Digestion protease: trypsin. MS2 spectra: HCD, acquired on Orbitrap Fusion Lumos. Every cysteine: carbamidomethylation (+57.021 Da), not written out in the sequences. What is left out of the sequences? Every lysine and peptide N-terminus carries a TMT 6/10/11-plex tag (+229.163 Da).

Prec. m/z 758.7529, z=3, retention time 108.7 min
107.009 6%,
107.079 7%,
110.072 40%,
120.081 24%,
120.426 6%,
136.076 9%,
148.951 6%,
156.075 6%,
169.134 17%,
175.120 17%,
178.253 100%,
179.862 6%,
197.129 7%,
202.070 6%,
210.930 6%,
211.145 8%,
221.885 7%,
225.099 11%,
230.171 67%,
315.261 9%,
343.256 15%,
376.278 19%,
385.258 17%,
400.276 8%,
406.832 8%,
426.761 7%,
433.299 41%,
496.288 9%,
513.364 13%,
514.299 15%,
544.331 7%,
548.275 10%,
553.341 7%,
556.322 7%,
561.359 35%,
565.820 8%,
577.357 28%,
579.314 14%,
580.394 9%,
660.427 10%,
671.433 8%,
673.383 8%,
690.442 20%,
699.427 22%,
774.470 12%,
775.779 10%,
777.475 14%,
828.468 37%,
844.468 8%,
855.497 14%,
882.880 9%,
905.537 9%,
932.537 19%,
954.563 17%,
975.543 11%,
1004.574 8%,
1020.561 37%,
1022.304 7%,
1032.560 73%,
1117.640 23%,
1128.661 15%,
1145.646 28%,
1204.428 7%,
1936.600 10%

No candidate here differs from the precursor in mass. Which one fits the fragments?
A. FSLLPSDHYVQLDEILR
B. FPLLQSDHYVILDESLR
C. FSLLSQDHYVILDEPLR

FSLLSQDHYVILDEPLR, candidate C.

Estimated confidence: 99%
Peak labels:
y1: 175.120
y3: 385.258
y4: 514.299
y7: 855.497
y8: 954.563
y9: 1117.640
b3: 577.357
b4: 690.442
b5: 777.475
b6: 905.537
b7: 1020.561
b8 2+: 579.314
y4-H2O: 496.288
immonium H: 110.072
immonium F: 120.081
immonium Y: 136.076
whole tag: 230.171